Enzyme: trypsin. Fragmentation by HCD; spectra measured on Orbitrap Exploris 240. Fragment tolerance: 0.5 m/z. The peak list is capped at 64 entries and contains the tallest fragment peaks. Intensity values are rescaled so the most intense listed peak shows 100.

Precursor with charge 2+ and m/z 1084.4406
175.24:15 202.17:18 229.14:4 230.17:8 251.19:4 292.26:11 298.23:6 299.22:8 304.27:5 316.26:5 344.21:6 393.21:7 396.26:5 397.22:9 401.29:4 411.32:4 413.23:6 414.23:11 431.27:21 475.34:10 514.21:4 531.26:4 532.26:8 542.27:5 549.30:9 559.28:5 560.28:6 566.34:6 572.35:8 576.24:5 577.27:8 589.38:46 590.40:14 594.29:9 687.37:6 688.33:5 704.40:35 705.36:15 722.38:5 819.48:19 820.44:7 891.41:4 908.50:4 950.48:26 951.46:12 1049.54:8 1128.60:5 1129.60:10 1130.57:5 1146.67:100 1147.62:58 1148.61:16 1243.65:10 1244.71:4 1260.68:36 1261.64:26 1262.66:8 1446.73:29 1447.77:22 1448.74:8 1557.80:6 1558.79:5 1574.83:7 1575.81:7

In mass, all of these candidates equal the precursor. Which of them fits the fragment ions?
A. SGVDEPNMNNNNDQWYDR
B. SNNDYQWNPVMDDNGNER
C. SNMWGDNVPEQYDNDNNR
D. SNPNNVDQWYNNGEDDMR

Choose B, SNNDYQWNPVMDDNGNER. Matched b and y ions by option: 1 for A, 18 for B, 4 for C and 7 for D.

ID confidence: firm, 99%
Fragment annotation:
  175.24 y1
  304.27 y2
  475.34 y4
  589.38 y5
  704.40 y6
  819.48 y7
  950.48 y8
  1049.54 y9
  1146.67 y10
  1260.68 y11
  1446.73 y12
  1574.83 y13
  202.17 b2
  316.26 b3
  431.27 b4
  594.29 b5
  722.38 b6
  908.50 b7
  401.29 y3-NH3
  572.35 y5-NH3
  687.37 y6-NH3
  1128.60 y10-H2O
  1129.60 y10-NH3
  1243.65 y11-NH3
  1557.80 y13-NH3
  298.23 b3-H2O
  299.22 b3-NH3
  413.23 b4-H2O
  414.23 b4-NH3
  576.24 b5-H2O
  577.27 b5-NH3
  891.41 b7-NH3
  566.34 a5
  590.40 y5 M+1
  820.44 y7 M+1
  951.46 y8 M+1
  1130.57 y10-NH3 M+1
  1147.62 y10 M+1
  1244.71 y11-NH3 M+1
  1261.64 y11 M+1
  1447.77 y12 M+1
  1558.79 y13-NH3 M+1
  1575.81 y13 M+1